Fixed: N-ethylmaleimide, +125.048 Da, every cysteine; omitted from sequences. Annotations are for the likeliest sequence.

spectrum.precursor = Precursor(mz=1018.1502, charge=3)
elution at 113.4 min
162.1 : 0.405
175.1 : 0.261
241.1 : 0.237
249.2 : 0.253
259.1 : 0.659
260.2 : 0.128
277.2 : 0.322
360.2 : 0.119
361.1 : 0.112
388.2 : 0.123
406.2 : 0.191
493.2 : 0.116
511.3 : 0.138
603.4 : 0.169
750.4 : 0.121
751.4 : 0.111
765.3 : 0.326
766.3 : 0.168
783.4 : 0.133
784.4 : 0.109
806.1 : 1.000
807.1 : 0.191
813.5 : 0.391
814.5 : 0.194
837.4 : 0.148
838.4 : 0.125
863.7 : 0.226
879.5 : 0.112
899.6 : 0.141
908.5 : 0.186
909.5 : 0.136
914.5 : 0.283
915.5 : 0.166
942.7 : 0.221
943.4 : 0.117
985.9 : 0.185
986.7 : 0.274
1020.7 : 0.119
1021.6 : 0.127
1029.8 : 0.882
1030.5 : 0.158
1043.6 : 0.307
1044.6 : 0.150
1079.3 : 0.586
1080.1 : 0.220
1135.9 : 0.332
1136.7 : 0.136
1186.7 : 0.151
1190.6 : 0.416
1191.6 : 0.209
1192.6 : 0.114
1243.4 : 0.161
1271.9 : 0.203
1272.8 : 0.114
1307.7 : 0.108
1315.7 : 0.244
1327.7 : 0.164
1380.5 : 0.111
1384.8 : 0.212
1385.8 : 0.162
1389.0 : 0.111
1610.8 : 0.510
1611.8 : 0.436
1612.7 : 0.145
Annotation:
mz,ion
175.1,y1
603.4,y4
813.5,y6
914.5,y7
1043.6,y8
1190.6,y9
1327.7,y10
1384.8,y11
1610.8,y13
806.1,y13^2+
942.7,y16^2+
985.9,y17^2+
1029.8,y18^2+
1079.3,y19^2+
1135.9,y20^2+
1243.4,y22^2+
1271.9,y23^2+
1389.0,y25^2+
277.2,b2
511.3,b4
783.4,b7
1020.7,y18-H2O^2+
259.1,b2-H2O
406.2,b3-H2O
493.2,b4-H2O
765.3,b7-H2O
879.5,b8-NH3
162.1,a1
249.2,a2
863.7,y14^2+ or b17^2+
814.5,y6 13C
915.5,y7 13C
1044.6,y8 13C
1191.6,y9 13C
1385.8,y11 13C
1611.8,y13 13C
Candidates, best first:
- (ac)-FSFSGNTLVSSSADPEGHFETPIWIER (85%)
Elemental formula: C138H198N34O45
Theoretical neutral mass: 3051.4250 Da
Mass error: +1.2 ppm
Cleavages seen: 17 of 26
Order not fixed by the main ion series: F1-S2, F3-S4, N6-T7, S12-D14, P15-E16, P22-I23, W24-E26

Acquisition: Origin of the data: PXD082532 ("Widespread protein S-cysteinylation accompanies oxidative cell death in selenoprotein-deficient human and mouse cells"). Species in the dataset: Homo sapiens and Mus musculus. Sample details: extract: in-gel tryptic digest. Proteolysis was carried out with trypsin. Spectra were recorded on Orbitrap Fusion Lumos using HCD fragmentation. Fragment masses are of low resolution, good to about 0.5 m/z.